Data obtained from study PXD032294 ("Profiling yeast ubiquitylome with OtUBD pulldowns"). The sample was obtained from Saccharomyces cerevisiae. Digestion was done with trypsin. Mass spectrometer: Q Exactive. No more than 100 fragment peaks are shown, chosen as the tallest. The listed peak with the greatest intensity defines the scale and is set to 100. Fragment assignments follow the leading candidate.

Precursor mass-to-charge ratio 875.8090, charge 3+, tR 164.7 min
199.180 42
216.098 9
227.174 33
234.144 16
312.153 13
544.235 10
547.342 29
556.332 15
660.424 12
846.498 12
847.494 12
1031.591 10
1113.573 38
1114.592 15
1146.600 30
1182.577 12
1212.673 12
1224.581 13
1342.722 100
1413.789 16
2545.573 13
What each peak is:
  1342.722 y12
  199.180 a2
  1113.573 b10
  227.174 b2
  1146.600 y10
  547.342 y5
  234.144 y2
  1413.789 y13
  556.332 b5
  312.153 internal-PVD
  847.494 y7 isotope
  660.424 y6
  846.498 y7
  1031.591 y9
  216.098 internal-SQ
Peptide: LLESLLDSQNVAPVDNAWISLISK
Posterior probability: 0.90
Elemental formula: C118H193N29O38 | Monoisotopic mass: 2624.4061 Da | Error: -0.4 ppm | Intensity explained: 84% | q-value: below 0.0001 | Taxon: Saccharomyces cerevisiae | Measured neutral mass: 2624.405 Da